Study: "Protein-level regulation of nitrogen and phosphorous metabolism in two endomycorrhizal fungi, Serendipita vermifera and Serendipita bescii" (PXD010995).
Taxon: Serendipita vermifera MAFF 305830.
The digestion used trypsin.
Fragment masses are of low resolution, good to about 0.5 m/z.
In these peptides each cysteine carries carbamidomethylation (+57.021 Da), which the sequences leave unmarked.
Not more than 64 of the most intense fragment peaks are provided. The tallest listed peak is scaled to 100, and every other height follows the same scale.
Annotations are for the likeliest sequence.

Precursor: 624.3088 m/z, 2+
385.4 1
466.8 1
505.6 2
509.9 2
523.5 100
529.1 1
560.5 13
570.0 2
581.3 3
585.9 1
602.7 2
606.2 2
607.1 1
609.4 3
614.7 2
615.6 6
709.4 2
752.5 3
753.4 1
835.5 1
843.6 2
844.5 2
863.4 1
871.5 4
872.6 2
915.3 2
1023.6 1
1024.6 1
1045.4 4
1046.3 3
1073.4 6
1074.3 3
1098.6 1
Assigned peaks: no assignments
Leading candidate: unassigned
Observed mass: 1246.603 Da